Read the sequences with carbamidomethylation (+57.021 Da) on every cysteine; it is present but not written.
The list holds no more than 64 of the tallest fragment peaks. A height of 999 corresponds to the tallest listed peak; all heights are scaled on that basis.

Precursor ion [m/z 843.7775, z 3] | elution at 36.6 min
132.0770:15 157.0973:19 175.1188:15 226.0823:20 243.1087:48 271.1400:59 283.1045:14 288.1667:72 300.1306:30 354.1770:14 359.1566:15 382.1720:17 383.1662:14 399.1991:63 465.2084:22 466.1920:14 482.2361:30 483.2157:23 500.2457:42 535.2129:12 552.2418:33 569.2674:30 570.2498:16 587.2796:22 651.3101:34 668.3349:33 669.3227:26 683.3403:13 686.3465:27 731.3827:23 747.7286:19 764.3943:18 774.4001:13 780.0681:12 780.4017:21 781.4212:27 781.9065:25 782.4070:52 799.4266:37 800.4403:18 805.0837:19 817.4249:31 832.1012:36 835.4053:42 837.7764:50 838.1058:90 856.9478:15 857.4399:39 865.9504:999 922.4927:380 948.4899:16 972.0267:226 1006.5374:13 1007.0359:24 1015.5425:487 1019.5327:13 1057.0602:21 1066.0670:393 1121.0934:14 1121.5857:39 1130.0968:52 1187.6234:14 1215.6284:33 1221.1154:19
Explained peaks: 865.9504 [y(16)(2+)] | 1015.5425 [y(19)(2+)] | 1066.0670 [y(20)(2+)] | 922.4927 [y(17)(2+)] | 972.0267 [y(18)(2+)] | 838.1058 [parent-NH3(3+)] | 399.1991 [b(4)] | 271.1400 [b(3)] | 1130.0968 [y(21)(2+)] | 782.4070 [b(8)-NH3] | 837.7764 [parent-H2O(3+)] | 243.1087 [int(NQ)] | 835.4053 [y(7)] | 500.2457 [b(5)] | 857.4399 [y(16)-NH3(2+)] | 1121.5857 [y(21)-NH3(2+)] | 799.4266 [b(8)] | 668.3349 [b(7)-H2O] | 1215.6284 [y(23)(2+)] | 817.4249 [y(15)(2+)] | 300.1306 [int(GNQ)] | 569.2674 [b(6)-H2O] | 482.2361 [b(5)-H2O] | 686.3465 [b(7)] | 781.4212 [b(8)-H2O] | 669.3227 [b(7)-NH3] | 781.9065 [y(14)(2+)] | 1007.0359 [y(19)-NH3(2+)] | 483.2157 [b(5)-NH3] | 731.3827 [y(13)(2+)] | 587.2796 [b(6)] | 1057.0602 [y(20)-H2O(2+)] | 157.0973 [b(2)] | 382.1720 [b(4)-NH3] | 570.2498 [b(6)-NH3] | 948.4899 [y(8)] | 175.1188 [y(1)] | 856.9478 [y(16)-H2O(2+)] | 1121.0934 [y(21)-H2O(2+)] | 1019.5327 [y(9)] | 1006.5374 [y(19)-H2O(2+)]
Call: VGNQTSVIPATSRQAALGTSWTQR (confident)
PTMs: none
Theoretical neutral mass: 2528.3095 Da
Precursor error: +0.4 ppm
Cleavages seen: 15 of 23
Precursor neutral mass: 2528.311 Da
Order not shown by the fragments: S12-A15, G18-Q23

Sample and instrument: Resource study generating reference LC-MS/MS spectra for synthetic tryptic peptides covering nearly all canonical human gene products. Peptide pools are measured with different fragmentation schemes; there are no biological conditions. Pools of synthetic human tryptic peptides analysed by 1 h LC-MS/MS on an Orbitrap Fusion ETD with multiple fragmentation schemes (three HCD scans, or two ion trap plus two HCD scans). Fragmentation | HCD. The sample consists of synthetic peptides.